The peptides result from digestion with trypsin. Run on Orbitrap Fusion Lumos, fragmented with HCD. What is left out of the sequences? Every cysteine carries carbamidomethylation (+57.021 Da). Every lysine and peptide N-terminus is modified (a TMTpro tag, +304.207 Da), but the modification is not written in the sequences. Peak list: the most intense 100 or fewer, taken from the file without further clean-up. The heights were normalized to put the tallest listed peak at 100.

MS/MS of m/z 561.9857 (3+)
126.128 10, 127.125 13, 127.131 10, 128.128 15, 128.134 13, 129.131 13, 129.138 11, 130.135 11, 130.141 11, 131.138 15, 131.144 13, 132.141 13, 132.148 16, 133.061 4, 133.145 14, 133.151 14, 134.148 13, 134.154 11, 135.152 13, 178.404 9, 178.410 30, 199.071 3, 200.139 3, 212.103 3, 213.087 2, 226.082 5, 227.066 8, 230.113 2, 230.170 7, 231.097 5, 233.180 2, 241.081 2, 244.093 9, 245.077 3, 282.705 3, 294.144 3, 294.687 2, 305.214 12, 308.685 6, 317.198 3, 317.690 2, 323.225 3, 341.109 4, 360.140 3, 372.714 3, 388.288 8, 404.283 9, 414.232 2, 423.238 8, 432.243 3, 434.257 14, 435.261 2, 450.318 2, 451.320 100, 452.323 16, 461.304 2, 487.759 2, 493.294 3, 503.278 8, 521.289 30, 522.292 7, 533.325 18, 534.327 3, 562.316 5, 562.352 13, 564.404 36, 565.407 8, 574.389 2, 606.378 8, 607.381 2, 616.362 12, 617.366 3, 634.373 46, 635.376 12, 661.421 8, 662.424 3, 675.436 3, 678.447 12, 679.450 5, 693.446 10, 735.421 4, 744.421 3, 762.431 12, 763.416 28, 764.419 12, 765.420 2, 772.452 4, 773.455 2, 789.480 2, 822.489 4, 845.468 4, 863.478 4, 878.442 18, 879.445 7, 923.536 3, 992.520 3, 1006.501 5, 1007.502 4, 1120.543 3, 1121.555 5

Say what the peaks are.
y1 451.320, y2 564.404, y2 2+ 282.705, y3 678.447, b1 434.257, b2 521.289, b3 634.373, b4 763.416, b5 878.442, b6 1006.501, b7 1120.543, y3-NH3 661.421, y4-NH3 789.480, b2-H2O 503.278, b3-H2O 616.362, a2 493.294, a3 606.378, a4 735.421, int. ED-H2O 227.066, int. DQ 244.093, int. ED 245.077, cleaved tag 305.214, reporter ion 126.128, reporter ion 127.125, reporter ion 127.131, reporter ion 128.128, reporter ion 128.134, reporter ion 129.131, reporter ion 129.138, reporter ion 130.135, reporter ion 130.141, reporter ion 131.138, reporter ion 131.144, reporter ion 132.141, reporter ion 132.148, reporter ion 133.145, reporter ion 133.151, reporter ion 134.148, reporter ion 134.154, reporter ion 135.152, b1 isotope 435.261, y1 isotope 452.323, b2 isotope 522.292, y2 isotope 565.407, a3 isotope 607.381, b3-H2O isotope 617.366, b3 isotope 635.376, y3-NH3 isotope 662.424, y3 isotope 679.450, b4 isotope 764.419, b4 2nd isotope 765.420, b5 isotope 879.445, b6 isotope 1007.502

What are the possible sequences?
1) ESLEDQNLK (almost certain, 99%)

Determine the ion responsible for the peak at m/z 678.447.
You are looking at y3 at m/z 678.447, which corresponds to the last 3 residues (NLK), charge 1+.

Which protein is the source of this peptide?
F-box only protein 30 (FBXO30, Q8TB52), residues 226 to 234.